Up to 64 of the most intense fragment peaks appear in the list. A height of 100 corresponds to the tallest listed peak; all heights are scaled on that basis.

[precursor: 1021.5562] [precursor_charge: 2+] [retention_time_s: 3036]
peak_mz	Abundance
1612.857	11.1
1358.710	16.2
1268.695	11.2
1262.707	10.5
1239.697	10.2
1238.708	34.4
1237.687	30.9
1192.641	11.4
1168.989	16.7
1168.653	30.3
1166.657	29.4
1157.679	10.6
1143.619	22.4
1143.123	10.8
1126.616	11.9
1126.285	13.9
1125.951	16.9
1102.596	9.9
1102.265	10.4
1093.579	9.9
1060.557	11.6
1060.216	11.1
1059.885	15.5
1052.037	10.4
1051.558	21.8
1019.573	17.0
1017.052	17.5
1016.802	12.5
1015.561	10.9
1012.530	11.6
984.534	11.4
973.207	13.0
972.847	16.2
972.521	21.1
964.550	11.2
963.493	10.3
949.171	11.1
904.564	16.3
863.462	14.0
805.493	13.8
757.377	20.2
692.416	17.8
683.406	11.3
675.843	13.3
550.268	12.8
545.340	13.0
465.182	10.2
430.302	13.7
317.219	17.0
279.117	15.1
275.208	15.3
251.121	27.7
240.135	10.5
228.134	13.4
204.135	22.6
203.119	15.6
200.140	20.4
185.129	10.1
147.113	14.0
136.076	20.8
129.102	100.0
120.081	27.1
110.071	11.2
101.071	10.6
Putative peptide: LYDANGFTRIAQYVLLGK (90%)
Monoisotopic mass: 2041.0997 Da
Explained intensity: 26%
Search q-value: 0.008
Protein: Alpha-glucan phosphorylase (Amuc_0235, B2UMC9)
Protein positions: 150-167
Observed mass: 2041.098 Da
Order taken from the database: L1-Q12
Marked peaks:
101.071  imm Q
120.081  imm F
129.102  y1-18
136.076  imm Y
147.113  y1
204.135  y2
317.219  y3
430.302  y4
675.843  b12^2+
757.377  b13^2+
863.462  b15^2+

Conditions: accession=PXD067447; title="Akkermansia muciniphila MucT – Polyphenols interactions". Material from Akkermansia muciniphila ATCC BAA-835 was analysed. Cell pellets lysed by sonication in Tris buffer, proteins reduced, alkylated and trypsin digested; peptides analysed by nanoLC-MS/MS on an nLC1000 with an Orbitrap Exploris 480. Experimental condition: strain: MucT (ATCC BAA-835); material: cells; medium: basal medium; treatment: vehicle control; time: 12 h. Proteins were proteolysed with trypsin. Measured on Orbitrap Exploris 480 (HCD).